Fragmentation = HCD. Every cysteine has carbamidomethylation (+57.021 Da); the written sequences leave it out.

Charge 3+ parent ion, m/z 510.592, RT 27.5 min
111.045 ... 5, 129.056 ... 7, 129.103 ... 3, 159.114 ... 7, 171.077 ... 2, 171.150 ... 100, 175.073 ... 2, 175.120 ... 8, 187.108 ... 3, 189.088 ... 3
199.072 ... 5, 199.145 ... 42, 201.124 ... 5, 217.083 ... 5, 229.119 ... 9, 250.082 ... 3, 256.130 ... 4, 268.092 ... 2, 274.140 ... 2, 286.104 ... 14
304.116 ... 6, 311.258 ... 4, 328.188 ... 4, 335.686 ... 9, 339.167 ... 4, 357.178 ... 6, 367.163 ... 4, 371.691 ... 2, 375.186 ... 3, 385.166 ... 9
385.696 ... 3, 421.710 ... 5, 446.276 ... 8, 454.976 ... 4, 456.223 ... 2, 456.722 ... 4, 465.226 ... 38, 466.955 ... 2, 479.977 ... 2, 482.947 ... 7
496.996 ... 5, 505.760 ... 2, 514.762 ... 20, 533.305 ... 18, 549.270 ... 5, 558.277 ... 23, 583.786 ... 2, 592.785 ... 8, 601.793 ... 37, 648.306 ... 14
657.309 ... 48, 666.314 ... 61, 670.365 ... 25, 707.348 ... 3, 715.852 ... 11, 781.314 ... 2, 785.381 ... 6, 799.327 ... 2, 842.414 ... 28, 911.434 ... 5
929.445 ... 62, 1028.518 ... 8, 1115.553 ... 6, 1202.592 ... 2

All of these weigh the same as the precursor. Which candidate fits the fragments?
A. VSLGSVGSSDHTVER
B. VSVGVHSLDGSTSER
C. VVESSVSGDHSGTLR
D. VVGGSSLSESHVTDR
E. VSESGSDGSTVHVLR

C (VVESSVSGDHSGTLR).

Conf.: 99%
Peak identities: 175.120 y1, 446.276 y4, 533.305 y5, 670.365 y6, 335.686 y6²⁺, 842.414 y8, 421.710 y8²⁺, 929.445 y9, 465.226 y9²⁺, 1028.518 y10, 514.762 y10²⁺, 1115.553 y11, 558.277 y11²⁺, 601.793 y12²⁺, 666.314 y13²⁺, 715.852 y14²⁺, 199.145 b2, 328.188 b3, 911.434 y9-H2O, 456.223 y9-H2O²⁺, 505.760 y10-H2O²⁺, 549.270 y11-H2O²⁺, 592.785 y12-H2O²⁺, 657.309 y13-H2O²⁺, 171.150 a2, 159.114 internal SV-CO, 175.073 internal SS, 187.108 internal SV, 189.088 internal ES-CO, 199.072 internal ES-H2O, 201.124 internal VE-CO, 217.083 internal ES, 229.119 internal VE, 256.130 internal SSV-H2O, 274.140 internal SSV, 286.104 internal ESS-H2O, 304.116 internal ESS